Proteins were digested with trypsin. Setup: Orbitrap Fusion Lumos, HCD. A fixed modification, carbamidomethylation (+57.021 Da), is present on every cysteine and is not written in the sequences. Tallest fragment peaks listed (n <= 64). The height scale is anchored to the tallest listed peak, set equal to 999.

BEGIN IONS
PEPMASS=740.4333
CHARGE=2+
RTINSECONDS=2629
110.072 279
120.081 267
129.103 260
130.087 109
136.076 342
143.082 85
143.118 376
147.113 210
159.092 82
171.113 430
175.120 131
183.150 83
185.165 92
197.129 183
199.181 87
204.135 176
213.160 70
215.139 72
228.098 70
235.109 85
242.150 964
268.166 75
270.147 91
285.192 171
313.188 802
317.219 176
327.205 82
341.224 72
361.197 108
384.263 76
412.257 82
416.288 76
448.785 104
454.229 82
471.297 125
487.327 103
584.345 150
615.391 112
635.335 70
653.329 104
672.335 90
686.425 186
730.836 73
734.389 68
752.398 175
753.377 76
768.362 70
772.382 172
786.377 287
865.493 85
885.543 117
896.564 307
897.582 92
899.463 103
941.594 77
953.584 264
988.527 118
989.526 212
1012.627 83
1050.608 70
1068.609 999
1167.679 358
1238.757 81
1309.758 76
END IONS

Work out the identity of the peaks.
{"129.103": "y1-H2O", "130.087": "y1-NH3", "143.082": "int(AA)", "143.118": "a2", "147.113": "y1", "171.113": "b2", "185.165": "int(VL-CO)", "204.135": "y2", "213.160": "int(VL)", "242.150": "b3", "268.166": "int(GPI)", "285.192": "a4", "313.188": "b4", "317.219": "y3", "384.263": "a5", "412.257": "b5", "416.288": "y4", "448.785": "y9++", "487.327": "y5", "584.345": "y12++", "615.391": "y6", "686.425": "y7", "865.493": "b10", "896.564": "y9", "953.584": "y10", "1068.609": "y11", "1167.679": "y12", "1309.758": "y14"}

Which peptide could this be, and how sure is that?
AVAAVN[Deamidated]GPIAQAVLGK (confidence 99%)